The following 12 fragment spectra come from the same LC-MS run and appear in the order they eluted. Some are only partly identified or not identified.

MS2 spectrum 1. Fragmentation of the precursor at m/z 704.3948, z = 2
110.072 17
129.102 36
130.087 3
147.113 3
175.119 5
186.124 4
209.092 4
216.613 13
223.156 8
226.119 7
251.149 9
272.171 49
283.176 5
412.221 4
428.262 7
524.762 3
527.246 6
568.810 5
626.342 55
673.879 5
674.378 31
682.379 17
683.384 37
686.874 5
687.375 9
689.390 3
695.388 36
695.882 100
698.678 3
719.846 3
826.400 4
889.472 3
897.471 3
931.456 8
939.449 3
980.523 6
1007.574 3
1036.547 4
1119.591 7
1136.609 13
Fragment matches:
y1+: 175.119
internal PQ: 226.119
y2+: 272.171
b4+: 428.262
b10++: 568.810
precursor-H2O++: 695.388
precursor-NH3++: 695.882
y8+: 980.523
b9+: 1007.574
b10-NH3+: 1119.591
b10+: 1136.609
ID: LASRPTRPQEPR, probability 85% or LARSPTRPQEPR, probability 5%
The peaks leave doubt about the order of one residue pair.
Mods: none; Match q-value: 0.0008; Order taken from the database: L1-R4, P5-Q9

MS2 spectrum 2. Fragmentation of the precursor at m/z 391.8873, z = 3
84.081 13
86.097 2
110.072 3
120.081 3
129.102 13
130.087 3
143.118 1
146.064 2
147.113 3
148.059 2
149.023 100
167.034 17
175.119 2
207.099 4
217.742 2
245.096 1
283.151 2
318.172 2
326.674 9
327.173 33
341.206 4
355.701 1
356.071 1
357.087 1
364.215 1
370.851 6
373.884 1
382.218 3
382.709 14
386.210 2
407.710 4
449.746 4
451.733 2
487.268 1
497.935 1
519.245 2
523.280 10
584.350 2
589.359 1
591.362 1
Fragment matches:
immonium K-NH3: 84.081
immonium L/I: 86.097
immonium F: 120.081
y1+: 175.119
y6-NH3++: 355.701
y6++: 364.215
precursor-NH3+++: 386.210
y8++: 449.746
y9++: 523.280
ID: KFGNPGERLR, probability 90%
Mods: none; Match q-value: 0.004; Order taken from the database: G3-N4, P5-L9

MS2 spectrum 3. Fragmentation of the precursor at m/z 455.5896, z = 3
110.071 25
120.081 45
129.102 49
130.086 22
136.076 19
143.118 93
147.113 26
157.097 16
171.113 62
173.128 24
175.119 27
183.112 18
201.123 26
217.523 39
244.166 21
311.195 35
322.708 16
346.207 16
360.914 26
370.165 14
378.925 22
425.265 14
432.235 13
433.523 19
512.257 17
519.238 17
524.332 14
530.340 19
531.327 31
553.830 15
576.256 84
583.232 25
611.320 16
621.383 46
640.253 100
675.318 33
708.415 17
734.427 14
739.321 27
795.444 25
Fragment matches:
immonium F: 120.081
y1-H2O+: 129.102
y1-NH3+: 130.086
y1+: 147.113
b3+: 432.235
y4+: 530.340
y6+: 734.427
ID: RFQQAGFNLRK, probability 90%
Mods: none; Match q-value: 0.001; Order taken from the database: R1-Q3, Q4-A5, G6-F7, N8-R10
Further peaks fit a co-eluting peptide: LSSPVLHR, 2+, precursor 454.77. Ions: y1+ 175.119, b2+ 201.123, y3+ 425.265, y4+ 524.332, y5+ 621.383, y6+ 708.415, y7+ 795.444

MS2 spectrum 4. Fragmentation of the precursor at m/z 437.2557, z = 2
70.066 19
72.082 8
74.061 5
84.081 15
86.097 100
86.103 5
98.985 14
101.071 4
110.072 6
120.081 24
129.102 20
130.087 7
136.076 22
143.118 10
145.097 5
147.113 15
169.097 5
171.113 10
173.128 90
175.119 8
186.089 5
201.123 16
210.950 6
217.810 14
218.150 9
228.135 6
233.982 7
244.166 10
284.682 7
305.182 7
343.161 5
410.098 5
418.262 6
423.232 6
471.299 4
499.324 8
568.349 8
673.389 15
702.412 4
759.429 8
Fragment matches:
immonium V: 72.082
immonium K-NH3: 84.081
immonium L/I: 86.097
a1+: 101.071
y1-H2O+: 129.102
y1-NH3+: 130.087
y1+: 147.113
y2-NH3+: 201.123
y2+: 218.150
b2+: 228.135
y4+: 418.262
ID: QVIDSLAK, probability 95%
Mods: none; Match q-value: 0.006; Order taken from the database: Q1-V2, I3-D4, S5-L6

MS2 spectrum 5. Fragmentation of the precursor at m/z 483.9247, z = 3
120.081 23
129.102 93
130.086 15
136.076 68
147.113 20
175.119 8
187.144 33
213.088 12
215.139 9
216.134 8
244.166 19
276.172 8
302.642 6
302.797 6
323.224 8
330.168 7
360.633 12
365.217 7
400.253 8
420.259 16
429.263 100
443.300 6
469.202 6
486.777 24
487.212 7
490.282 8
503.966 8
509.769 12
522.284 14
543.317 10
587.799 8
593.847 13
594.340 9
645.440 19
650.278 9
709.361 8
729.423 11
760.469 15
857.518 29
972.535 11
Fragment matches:
immonium F: 120.081
y1-H2O+: 129.102
y1-NH3+: 130.086
y1+: 147.113
y2+: 244.166
b2+: 276.172
y4+: 443.300
y9-CH4SO++: 490.282
y9++: 522.284
y10++: 587.799
ID: FKMPEM(ox)NIKAPK, probability 90%
Mods: oxidation on M6; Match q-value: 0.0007; Order taken from the database: F1-K2, P4-I8, K9-A10

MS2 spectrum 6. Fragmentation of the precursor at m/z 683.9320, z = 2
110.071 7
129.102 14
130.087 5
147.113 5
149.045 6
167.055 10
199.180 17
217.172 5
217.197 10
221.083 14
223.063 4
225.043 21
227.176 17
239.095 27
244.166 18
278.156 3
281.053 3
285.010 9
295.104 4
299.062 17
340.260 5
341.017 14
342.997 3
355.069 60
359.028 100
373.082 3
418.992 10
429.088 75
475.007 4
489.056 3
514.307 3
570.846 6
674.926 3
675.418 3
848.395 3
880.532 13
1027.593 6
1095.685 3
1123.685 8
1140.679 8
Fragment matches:
y1-H2O+: 129.102
y1-NH3+: 130.087
y1+: 147.113
a2+: 199.180
b2+: 227.176
y2+: 244.166
b3+: 340.260
y9++: 514.307
y10++: 570.846
precursor-H2O++: 674.926
precursor-NH3++: 675.418
y8+: 880.532
y9+: 1027.593
b10+: 1123.685
y10+: 1140.679
ID: LILFPRKPSAPK, probability 90%
Mods: none; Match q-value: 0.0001; Order taken from the database: P5-A10

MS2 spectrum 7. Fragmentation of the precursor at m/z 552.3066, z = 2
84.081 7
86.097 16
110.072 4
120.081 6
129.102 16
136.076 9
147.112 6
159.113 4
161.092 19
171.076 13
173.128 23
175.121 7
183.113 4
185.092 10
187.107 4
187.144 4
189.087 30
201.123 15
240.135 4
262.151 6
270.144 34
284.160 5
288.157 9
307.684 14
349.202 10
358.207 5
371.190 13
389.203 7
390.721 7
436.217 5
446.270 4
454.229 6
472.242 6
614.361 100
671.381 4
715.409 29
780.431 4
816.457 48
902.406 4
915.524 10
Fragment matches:
immonium L/I: 86.097
internal SV-CO: 159.113
a2+: 161.092
b2-H2O+: 171.076
internal VT-CO: 173.128
y1+: 175.121
internal VT-H2O: 183.113
internal SV: 187.107
b2+: 189.087
internal VT: 201.123
internal PAA: 240.135
y2+: 262.151
b3-H2O+: 270.144
b3+: 288.157
y6++: 307.684
y7-H2O++: 349.202
y7++: 358.207
b4-H2O+: 371.190
b4+: 389.203
y4+: 446.270
b5-H2O+: 472.242
y6+: 614.361
y7+: 715.409
y8+: 816.457
y9+: 915.524
ID: TSVTTPAALSR, probability 99%
Mods: none; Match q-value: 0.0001; Order taken from the database: T1-S2, P6-A7, A8-L9

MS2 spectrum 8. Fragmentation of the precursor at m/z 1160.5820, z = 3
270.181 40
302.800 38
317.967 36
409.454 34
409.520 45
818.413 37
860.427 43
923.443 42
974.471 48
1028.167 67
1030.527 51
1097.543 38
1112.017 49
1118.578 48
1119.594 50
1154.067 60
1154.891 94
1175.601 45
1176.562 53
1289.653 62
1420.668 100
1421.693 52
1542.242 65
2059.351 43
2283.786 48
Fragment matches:
b3+: 270.181
b15++: 818.413
b19++: 1030.527
y10+: 1118.578
precursor-NH3+++: 1154.891
y11+: 1175.601
y12+: 1289.653
y13+: 1420.668
ID: VVAEPQAQRVQEGKDSSHLMNGPISQTTSQTR, probability 60% or none of these, probability 40%

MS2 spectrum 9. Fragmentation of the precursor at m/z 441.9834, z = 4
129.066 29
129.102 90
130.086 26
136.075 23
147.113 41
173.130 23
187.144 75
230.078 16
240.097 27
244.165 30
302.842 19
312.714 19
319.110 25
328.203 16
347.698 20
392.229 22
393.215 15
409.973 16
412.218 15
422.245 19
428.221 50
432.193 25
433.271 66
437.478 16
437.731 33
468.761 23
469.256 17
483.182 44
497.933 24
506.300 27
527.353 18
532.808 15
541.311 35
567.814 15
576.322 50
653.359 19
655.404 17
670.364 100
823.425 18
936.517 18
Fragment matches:
y1-H2O+: 129.102
y1-NH3+: 130.086
immonium Y: 136.075
y1+: 147.113
b2-NH3+: 240.097
y5++: 347.698
y6++: 412.218
y10+++: 422.245
precursor-H2O++++: 437.478
precursor-NH3++++: 437.731
y7++: 468.761
b4-H2O+: 483.182
y8++: 532.808
y9-NH3++: 567.814
y9++: 576.322
y6+: 823.425
y7+: 936.517
ID: QQEDISKLEERVYK, probability 99%
Mods: none; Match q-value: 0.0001; Order taken from the database: Q1-D4, E10-Y13

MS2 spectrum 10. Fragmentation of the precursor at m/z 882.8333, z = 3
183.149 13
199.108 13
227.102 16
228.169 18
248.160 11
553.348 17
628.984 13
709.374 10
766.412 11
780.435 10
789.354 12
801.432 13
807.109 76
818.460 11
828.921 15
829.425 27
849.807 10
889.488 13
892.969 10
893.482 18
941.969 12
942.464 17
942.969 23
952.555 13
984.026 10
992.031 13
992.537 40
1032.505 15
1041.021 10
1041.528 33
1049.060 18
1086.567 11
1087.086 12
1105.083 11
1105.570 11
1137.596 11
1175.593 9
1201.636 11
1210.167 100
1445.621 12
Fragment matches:
b2+: 228.169
y2+: 248.160
b13++: 766.412
y7-NH3+: 801.432
y21+++: 807.109
y7+: 818.460
y22+++: 849.807
y8+: 889.488
y19++: 1105.083
y21-NH3++: 1201.636
y21++: 1210.167
ID: VKPLLNSIRHEDELLAKEAELTK, probability 90%
Mods: none; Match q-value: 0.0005; Order taken from the database: P3-L4, L5-E13, K17-L21, T22-K23

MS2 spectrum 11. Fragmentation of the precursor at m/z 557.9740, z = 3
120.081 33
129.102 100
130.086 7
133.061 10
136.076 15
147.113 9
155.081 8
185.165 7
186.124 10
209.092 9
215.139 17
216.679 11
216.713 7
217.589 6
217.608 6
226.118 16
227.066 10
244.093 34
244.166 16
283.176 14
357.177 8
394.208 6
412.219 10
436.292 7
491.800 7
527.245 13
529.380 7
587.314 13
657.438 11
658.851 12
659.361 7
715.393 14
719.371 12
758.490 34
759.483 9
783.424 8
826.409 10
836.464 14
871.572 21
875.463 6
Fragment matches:
immonium F: 120.081
y1-H2O+: 129.102
y1-NH3+: 130.086
y1+: 147.113
a2+: 215.139
y2+: 244.166
y5-NH3+: 587.314
y12++: 658.851
y13++: 715.393
y6+: 719.371
b8-H2O+: 836.464
y8+: 875.463
ID: ELIGREVGVDVNFPK, probability 90%
Mods: none; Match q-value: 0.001; Order taken from the database: E1-L2, G4-V7, G8-V9, D10-F13

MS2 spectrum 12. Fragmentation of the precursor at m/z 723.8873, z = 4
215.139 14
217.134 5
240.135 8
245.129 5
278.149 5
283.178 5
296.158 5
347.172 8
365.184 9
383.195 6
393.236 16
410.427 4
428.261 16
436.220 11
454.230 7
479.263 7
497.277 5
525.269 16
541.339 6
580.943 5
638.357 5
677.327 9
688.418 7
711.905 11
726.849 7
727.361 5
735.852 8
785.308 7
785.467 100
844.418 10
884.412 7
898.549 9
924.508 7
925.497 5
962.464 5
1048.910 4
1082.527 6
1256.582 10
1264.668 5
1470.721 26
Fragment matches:
b2+: 215.139
internal PF-CO: 217.134
internal PF: 245.129
internal PPT-H2O: 278.149
internal PPT: 296.158
internal PPTS: 383.195
y7++: 393.236
y4+: 428.261
internal PPTSA: 454.230
internal PPTSAA: 525.269
y5+: 541.339
b14-H2O++: 677.327
y6+: 688.418
y14++: 711.905
b15-H2O++: 726.849
b15-NH3++: 727.361
b15++: 735.852
y7+: 785.467
y8+: 898.549
y19-H2O++: 924.508
b20++: 962.464
b15+: 1470.721
ID: TLSSPSNRPSGEASVPPTSAALPFLPVGR, probability 90%
Mods: none; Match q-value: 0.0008; Order taken from the database: T1-L2, S3-V15, P16-A20, P26-R29

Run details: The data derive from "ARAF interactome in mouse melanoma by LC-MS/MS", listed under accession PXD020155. The sample analysed here came from Mus musculus. Sample details: strain: NRAS-mutated mouse melanoma cells; material: cultured melanoma cells; medium: HAM F-12 with 10% fetal bovine serum; extract: anti-ARAF immunoprecipitation, on-bead tryptic digest. Cleaved with trypsin. Which instrument and fragmentation? Q Exactive HF-X and HCD.